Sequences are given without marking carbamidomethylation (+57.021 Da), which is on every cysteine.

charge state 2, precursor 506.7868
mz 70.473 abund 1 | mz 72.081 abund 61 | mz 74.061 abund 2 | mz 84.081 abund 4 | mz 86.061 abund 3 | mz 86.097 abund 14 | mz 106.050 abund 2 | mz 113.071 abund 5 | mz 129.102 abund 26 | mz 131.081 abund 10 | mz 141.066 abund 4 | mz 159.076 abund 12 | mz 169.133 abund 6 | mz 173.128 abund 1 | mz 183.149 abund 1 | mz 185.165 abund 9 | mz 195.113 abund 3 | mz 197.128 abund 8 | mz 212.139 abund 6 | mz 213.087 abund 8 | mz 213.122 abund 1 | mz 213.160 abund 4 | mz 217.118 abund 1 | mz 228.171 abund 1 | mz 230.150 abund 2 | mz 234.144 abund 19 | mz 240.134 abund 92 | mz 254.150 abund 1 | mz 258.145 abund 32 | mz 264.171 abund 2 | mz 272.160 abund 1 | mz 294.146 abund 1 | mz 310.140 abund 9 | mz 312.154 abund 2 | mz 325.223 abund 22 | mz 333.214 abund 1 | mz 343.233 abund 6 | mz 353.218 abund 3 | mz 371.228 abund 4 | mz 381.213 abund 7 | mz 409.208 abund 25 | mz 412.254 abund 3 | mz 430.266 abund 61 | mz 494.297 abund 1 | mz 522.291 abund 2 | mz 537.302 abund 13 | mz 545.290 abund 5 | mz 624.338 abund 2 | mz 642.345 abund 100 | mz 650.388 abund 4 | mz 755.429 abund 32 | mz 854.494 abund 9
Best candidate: GTVLPDPVKS
Match probability: 99%
Modified residues: none | Chemical formula: C45H77N11O15 | Theoretical neutral mass: 1011.5601 Da | Mass error: -1.0 ppm | Explained intensity: 90% | Cleavages seen: 8 of 9 | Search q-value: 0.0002 | Order not fixed by the main ion series: G1-T2
Assigned peaks: 106.050 is y1 +S; 234.144 is y2 +K; 333.214 is y3 +V; 430.266 is y4 +P; 545.290 is y5 +D; 642.345 is y6 +P; 755.429 is y7 +L; 854.494 is y8 +V; 159.076 is b2 +GT; 258.145 is b3 +V; 371.228 is b4 +L; 217.118 is y2-NH3; 412.254 is y4-H2O; 624.338 is y6-H2O; 141.066 is b2-H2O; 240.134 is b3-H2O; 353.218 is b4-H2O; 131.081 is a2; 230.150 is a3; 343.233 is a4; 169.133 is int(PV-CO); 185.165 is int(VL-CO); 197.128 is int(PV); 213.087 is int(PD); 213.160 is int(VL); 228.171 is int(VK); 310.140 is int(PDP); 312.154 is int(DPV); 325.223 is int(PVK); 409.208 is int(PDPV); 537.302 is int(PDPVK); 72.081 is V immonium; 74.061 is T immonium; 84.081 is K-NH3 immonium; 86.097 is L/I immonium

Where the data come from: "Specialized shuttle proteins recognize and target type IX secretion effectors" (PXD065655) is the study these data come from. The sample analysed here came from Flavobacterium johnsoniae. Sample conditions: strain: CJ1827 (streptomycin-resistant derivative of ATCC 17061); material: cell lysate; medium: Casitone Yeast Extract (CYE); extract: anti-GFP co-immunoprecipitation after DSSO cross-linking. Protease for the digest: trypsin. Instrument used: Q Exactive Plus. The software merged each recognised isotope cluster into one peak at charge 1.